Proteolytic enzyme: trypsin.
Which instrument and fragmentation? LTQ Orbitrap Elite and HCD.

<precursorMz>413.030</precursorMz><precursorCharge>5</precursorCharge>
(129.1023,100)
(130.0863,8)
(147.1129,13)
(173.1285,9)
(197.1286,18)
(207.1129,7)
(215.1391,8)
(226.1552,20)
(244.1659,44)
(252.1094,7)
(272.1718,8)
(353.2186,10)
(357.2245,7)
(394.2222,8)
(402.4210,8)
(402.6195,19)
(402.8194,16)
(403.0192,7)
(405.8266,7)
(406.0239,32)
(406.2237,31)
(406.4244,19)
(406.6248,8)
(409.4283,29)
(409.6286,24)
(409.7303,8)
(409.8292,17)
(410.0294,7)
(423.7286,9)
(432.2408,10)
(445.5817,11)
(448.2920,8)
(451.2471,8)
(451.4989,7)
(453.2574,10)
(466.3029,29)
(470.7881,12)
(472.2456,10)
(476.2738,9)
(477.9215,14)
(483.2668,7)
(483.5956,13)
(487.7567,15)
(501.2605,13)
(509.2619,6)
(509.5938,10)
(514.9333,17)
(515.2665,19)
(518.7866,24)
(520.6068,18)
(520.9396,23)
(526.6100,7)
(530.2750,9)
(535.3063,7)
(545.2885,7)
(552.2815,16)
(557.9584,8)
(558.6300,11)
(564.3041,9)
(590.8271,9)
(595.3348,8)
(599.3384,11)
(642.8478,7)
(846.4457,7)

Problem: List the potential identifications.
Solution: ELKLENHQENLRGQKPK
Est. probability: 99%

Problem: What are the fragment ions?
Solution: 147.1129 (y1) | 244.1659 (y2) | 357.2245 (y6(2+)) | 470.7881 (y8(2+)) | 535.3063 (y9(2+)) | 599.3384 (y10(2+)) | 445.5817 (y11(3+)) | 483.5956 (y12(3+)) | 526.6100 (y13(3+)) | 564.3041 (y14(3+)) | 129.1023 (y1-18) | 130.0863 (y1-17) | 226.1552 (y2-18) | 590.8271 (y10-17(2+)) | 353.2186 (b3-18) | 466.3029 (b4-18) | 846.4457 (b7-18) | 423.7286 (b7-18(2+)) | 487.7567 (b8-18(2+)) | 552.2815 (b9-18(2+)) | 215.1391 (a2) | 409.4283 (parent-18(5+)) | 409.6286 (parent-17(5+)) | 409.8292 (parent-17(5+) iso1) | 410.0294 (parent-17(5+) iso2)

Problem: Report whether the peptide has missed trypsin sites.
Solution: 2 left uncut: after K3 and R12.

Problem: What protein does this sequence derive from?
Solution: Cell growth-regulating nucleolar protein (Lyar, Q08288), residues 202 to 218.